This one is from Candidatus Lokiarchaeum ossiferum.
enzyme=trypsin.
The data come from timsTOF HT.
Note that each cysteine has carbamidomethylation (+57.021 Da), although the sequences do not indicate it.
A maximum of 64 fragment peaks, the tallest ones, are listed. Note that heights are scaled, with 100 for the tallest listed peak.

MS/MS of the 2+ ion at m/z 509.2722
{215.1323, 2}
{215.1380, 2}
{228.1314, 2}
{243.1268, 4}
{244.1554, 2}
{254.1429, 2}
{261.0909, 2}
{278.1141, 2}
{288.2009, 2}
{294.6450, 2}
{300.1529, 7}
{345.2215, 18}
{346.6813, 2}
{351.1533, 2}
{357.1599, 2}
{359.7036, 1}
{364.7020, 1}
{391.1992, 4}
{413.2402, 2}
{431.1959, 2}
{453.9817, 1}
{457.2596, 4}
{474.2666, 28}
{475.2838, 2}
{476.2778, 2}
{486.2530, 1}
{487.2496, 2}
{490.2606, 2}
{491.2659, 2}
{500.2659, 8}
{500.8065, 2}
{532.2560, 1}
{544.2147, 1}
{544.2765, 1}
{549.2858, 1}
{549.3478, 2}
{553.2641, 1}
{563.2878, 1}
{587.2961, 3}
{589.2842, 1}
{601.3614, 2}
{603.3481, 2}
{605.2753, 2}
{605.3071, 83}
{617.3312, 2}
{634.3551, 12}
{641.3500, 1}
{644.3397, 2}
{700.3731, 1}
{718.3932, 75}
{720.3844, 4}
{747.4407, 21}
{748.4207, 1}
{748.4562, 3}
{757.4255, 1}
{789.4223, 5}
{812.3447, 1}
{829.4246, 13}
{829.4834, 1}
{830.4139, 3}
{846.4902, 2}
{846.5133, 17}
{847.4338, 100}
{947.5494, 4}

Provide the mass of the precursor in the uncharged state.
The expression (m/z − 1.00728) × 2 evaluates to 1016.530 Da.

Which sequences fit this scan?
GIEIMEGLR
Probability correct: 99%

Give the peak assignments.
internal-ME	261.09
y2	288.20
y5-NH3 2+	294.65
b3	300.15
y3	345.22
y6 2+	359.70
b4	413.24
internal-IMEG	431.20
y4	474.27
p-H2O 2+	500.27
b5	544.28
y5-H2O	587.30
y5	605.31
y6-H2O	700.37
y6	718.39
y7-H2O	829.42
y7-NH3	830.41
y7	847.43

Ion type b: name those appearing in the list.
b3, b4 and b5.

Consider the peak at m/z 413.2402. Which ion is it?
m/z 413.2402 is b4: the first 4 residues (GIEI), charge 1+.